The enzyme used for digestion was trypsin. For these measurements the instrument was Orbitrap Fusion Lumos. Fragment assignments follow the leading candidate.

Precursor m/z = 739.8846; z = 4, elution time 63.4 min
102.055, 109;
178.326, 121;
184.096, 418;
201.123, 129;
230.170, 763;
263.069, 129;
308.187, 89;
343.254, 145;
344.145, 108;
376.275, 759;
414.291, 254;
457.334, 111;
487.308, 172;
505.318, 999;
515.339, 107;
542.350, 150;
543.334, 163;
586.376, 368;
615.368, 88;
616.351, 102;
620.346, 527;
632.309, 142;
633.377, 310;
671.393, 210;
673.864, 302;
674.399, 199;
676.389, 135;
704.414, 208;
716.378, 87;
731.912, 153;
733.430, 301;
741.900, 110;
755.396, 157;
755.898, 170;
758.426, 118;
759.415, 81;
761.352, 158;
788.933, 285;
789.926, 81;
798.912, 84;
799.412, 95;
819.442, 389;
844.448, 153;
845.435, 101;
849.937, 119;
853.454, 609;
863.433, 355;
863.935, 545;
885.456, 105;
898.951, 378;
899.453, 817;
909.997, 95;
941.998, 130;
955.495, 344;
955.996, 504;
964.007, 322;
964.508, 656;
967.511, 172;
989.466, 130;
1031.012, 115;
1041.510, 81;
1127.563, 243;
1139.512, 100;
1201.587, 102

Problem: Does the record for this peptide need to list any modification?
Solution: Yes, it is modified: a TMT 6/10/11-plex tag on the N-terminus, a TMT 6/10/11-plex tag on K8, succinylation on K14 and a TMT 6/10/11-plex tag on K19.

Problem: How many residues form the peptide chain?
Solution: 19 residues.

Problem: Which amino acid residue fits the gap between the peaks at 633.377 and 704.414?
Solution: The separation is 71.037, consistent with alanine (A) at residue mass 71.037.

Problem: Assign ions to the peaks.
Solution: 376.275 (y1), 505.318 (y2), 633.377 (y3), 704.414 (y4), 819.442 (y5), 632.309 (b4), 761.352 (b5), 989.466 (b7), 673.864 (b8++), 755.396 (b9++), 798.912 (b10++), 863.433 (b11++), 898.951 (b12++), 955.495 (b13++), 487.308 (y2-H2O), 615.368 (y3-H2O), 308.187 (y3-H2O++), 586.376 (internal LDK(tmt)), 102.055 (imm E), 230.170 (cleaved tag), 755.898 (b9++ 13C), 799.412 (b10++ 13C), 863.935 (b11++ 13C), 955.996 (b13++ 13C)

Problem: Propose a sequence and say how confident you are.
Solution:
1) (tmt)-GTEDELDK(tmt)YSEALK(succ)DAQEK(tmt)	0.90

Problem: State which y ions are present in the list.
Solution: y1, y2, y3, y4 and y5.

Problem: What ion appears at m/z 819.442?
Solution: At m/z 819.442: y5, corresponding to the last 5 residues (DAQEK), charge 1+.